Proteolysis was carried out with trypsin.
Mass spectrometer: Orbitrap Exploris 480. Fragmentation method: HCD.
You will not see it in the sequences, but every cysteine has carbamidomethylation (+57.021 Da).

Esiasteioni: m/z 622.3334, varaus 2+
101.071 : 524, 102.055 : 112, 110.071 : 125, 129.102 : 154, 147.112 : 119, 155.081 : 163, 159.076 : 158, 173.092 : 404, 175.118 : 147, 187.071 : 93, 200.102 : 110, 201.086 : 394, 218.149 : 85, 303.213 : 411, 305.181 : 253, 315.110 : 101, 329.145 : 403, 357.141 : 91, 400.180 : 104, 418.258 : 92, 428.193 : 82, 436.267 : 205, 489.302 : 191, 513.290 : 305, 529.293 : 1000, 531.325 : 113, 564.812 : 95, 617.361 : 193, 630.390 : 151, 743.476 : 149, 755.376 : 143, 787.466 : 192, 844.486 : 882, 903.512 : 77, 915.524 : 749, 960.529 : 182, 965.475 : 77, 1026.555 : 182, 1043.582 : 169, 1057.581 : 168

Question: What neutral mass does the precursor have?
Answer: 1242.652 Da = 2 × (m/z − 1.00728).

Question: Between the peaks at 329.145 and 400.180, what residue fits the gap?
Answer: The residue mass of alanine (A) is 71.037, which matches the gap of 71.035.

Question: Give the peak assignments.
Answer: 101.071 [imm. Q], 102.055 [imm. E], 129.102 [y1-H2O], 147.112 [y1], 159.076 [internal SA], 173.092 [a2], 200.102 [internal QA], 201.086 [b2], 218.149 [y2], 305.181 [y3], 329.145 [b3], 400.180 [b4], 489.302 [y5], 513.290 [y11-H2O(2+)], 617.361 [y6], 787.466 [y8], 844.486 [y9], 915.524 [y10], 1026.555 [y11-NH3], 1043.582 [y11]

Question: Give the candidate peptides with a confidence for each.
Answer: AEQAGGLQALSAK
Chance of being right: 0.99